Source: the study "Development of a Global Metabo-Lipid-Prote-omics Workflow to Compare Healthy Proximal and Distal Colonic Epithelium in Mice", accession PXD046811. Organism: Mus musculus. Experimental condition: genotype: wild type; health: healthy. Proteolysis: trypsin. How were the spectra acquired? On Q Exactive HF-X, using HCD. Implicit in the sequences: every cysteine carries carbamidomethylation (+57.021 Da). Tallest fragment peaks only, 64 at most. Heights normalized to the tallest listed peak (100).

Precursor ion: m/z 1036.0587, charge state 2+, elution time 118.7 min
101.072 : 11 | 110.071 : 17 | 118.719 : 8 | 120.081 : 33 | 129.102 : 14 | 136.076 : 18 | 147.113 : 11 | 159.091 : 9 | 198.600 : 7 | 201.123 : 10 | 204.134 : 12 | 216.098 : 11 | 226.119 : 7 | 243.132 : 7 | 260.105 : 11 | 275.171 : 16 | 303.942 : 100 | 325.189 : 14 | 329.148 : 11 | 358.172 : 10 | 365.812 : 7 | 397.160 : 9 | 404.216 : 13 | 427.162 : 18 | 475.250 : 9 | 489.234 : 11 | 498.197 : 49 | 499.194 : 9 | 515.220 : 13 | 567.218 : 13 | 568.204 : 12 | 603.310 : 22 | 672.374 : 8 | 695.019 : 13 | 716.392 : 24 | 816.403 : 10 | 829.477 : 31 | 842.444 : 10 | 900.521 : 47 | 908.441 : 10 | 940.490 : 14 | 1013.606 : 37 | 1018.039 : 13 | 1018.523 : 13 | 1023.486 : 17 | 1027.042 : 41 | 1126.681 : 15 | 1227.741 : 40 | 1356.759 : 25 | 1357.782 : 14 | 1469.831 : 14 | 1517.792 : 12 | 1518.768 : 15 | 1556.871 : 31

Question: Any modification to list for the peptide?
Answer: The answer is no.

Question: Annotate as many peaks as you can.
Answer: 147.113 is y1, 275.171 is y3, 404.216 is y4, 475.250 is y5, 603.310 is y6, 716.392 is y7, 829.477 is y8, 900.521 is y9, 1013.606 is y10, 1126.681 is y11, 1227.741 is y12, 1356.759 is y13, 1556.871 is y15, 216.098 is b2, 515.220 is b5, 129.102 is y1-H2O, 201.123 is y2-NH3, 498.197 is b5-NH3, 101.072 is a1, 1027.042 is parent-H2O++, 243.132 is int LE, 329.148 is int QAE

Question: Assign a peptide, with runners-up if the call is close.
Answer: QSNNASLETLLALLQAEGAK 99%

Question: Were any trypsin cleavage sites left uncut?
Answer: Missed cleavages: none.

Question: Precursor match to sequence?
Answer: A theoretical m/z of 1036.0551 puts the error at +3.5 ppm.

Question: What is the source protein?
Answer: Vacuolar protein sorting-associated protein 37B (Vps37b, Q8R0J7), residues 97 to 116.

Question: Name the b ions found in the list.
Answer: b2 and b5.